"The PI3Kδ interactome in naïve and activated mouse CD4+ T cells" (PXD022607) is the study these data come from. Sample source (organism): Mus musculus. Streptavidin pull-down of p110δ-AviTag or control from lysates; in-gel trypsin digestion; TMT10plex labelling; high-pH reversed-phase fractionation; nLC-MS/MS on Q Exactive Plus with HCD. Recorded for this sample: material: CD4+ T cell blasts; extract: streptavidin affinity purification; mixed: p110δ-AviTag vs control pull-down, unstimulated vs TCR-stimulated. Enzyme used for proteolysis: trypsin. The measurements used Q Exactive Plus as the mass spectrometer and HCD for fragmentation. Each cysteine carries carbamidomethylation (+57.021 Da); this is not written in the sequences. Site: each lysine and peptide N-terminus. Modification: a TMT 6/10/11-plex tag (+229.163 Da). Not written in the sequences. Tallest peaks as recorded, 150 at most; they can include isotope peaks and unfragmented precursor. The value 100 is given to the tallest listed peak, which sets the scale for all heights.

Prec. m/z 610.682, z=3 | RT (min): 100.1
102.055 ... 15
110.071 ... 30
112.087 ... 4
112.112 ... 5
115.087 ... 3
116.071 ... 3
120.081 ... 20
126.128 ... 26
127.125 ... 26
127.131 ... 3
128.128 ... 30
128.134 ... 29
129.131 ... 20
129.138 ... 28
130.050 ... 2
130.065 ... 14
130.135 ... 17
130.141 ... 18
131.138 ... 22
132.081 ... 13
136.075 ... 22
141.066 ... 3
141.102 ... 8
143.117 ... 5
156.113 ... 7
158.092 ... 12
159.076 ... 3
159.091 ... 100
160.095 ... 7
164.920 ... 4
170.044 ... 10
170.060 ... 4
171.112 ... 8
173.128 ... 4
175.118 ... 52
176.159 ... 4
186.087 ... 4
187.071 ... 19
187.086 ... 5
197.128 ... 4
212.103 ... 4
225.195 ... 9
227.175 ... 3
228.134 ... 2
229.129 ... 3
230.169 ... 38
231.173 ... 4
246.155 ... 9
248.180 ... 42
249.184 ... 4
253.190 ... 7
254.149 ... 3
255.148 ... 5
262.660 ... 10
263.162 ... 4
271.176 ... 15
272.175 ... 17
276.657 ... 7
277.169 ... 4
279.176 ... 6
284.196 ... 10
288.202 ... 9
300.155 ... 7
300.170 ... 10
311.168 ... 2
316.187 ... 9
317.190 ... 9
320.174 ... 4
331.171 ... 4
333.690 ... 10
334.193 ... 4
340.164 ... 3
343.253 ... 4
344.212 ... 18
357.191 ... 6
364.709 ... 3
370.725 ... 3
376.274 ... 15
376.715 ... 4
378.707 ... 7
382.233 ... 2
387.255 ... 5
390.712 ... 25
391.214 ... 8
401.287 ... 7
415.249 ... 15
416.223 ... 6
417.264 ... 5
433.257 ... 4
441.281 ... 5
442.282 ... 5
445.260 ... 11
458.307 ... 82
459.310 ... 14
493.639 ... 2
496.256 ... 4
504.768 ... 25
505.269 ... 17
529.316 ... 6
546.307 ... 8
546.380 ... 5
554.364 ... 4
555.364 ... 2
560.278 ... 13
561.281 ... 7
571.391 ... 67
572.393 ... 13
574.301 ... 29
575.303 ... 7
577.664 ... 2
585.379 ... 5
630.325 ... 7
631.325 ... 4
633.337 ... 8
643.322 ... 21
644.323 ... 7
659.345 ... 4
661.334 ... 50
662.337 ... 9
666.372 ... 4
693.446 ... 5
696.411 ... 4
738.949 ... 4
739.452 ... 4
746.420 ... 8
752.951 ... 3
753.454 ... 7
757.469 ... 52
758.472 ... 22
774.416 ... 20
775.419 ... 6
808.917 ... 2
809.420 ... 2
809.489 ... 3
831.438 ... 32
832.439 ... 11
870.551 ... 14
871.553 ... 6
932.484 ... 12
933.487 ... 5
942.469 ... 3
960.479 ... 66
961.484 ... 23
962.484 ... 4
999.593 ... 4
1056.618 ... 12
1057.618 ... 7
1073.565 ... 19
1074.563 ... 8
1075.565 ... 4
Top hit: NTESLGELWLGLLR
Confidence: confident, 99%
Modifications: only the fixed ones
Bonds covered: 13 of 13
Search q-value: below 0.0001
Protein match: Terminal uridylyltransferase 4 (Tut4, B2RX14)
Residues: 1198-1211
Protein's organism: Mus musculus
What each peak is:
159.091	W immonium
458.307	y4
571.391	y5
960.479	b7
175.118	y1
757.469	y6
661.334	b4
230.169	whole tag
831.438	b6
128.128	tag reporter
128.134	tag reporter
574.301	b3
129.138	tag reporter
126.128	tag reporter
127.125	tag reporter
961.484	b7 13C
758.472	y6 13C
131.138	tag reporter
643.322	b4-18
129.131	tag reporter
774.416	b5
1073.565	b8
187.071	internal GE
130.141	tag reporter
344.212	b1
130.135	tag reporter
272.175	internal LW-28
271.176	y2-17
102.055	E immonium
459.310	y4 13C
870.551	y7
572.393	y5 13C
158.092	y1-17
932.484	a7
1056.618	y9
445.260	b2
832.439	b6 13C
300.170	internal LW
284.196	internal LGL
288.202	y2
662.337	b4 13C
546.307	a3
746.420	a5
1074.563	b8 13C
171.112	internal LG
633.337	a4
160.095	W immonium 13C
644.323	b4-18 13C
1057.618	y9 13C
300.155	internal LGE
401.287	y3
575.303	b3 13C
357.191	internal WLG
871.553	y7 13C
775.419	b5 13C
143.117	internal LG-28
933.487	a7 13C
441.281	y4-17
417.264	a2
962.484	b7 13C2
112.087	R-17 immonium
231.173	whole tag 13C
999.593	y8
554.364	y5-17
1075.565	b8 13C2
159.076	internal GE-28
127.131	tag reporter
942.469	b7-18
227.175	internal LL
370.725	y6-17(2+)
555.364	y5-17 13C